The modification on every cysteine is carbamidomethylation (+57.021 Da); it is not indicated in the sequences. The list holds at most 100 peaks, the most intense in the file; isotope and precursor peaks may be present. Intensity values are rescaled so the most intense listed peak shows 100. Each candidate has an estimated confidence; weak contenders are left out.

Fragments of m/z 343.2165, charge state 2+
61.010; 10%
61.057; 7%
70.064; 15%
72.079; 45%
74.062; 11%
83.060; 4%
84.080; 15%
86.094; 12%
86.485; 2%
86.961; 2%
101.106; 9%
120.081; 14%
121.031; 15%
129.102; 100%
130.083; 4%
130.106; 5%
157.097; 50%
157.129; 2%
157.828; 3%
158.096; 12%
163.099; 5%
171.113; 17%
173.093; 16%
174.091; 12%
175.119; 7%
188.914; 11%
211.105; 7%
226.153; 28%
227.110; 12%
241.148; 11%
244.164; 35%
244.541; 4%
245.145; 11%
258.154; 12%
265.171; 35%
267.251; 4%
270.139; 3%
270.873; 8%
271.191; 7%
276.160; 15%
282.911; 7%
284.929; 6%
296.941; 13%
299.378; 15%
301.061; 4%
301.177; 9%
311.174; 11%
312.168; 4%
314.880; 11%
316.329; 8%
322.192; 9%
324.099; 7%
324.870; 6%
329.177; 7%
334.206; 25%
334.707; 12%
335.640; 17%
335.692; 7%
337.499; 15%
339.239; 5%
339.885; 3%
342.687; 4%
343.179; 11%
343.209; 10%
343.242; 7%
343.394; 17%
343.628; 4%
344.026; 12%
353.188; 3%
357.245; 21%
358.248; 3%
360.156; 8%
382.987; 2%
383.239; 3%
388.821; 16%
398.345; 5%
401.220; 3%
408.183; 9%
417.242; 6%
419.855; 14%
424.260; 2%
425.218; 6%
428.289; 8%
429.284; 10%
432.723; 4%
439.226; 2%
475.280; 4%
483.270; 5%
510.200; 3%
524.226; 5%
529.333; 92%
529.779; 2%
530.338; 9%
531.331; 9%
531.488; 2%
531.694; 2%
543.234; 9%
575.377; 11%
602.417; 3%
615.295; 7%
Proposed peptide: GVTAIPK
Assignment confidence: highly likely
Chemical formula: C31H56N8O9 | Calculated mass: 684.4170 Da | Backbone bonds with an ion: 4 of 6 | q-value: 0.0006 | Residues whose order the peaks leave open: G1-V2, P6-K7
Matched peaks:
70.064,imm. P
72.079,imm. V
84.080,imm. K-NH3
86.094,imm. L/I
101.106,imm. K
129.102,a2
130.106,a2 iso1
157.097,b2
173.093,int. TA
226.153,y2-H2O
244.164,y2
265.171,y5 2+
311.174,b4-H2O
329.177,b4
334.206,prec-H2O 2+
334.707,prec-H2O 2+ iso1
339.239,y3-H2O
357.245,y3
358.248,y3 iso1
424.260,b5-H2O
428.289,y4
529.333,y5
530.338,y5 iso1

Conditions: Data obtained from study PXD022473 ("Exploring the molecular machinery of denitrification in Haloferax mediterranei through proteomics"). Derived from Haloferax mediterranei ATCC 33500. Peptides were generated by digestion with trypsin. Fragmentation type: CID.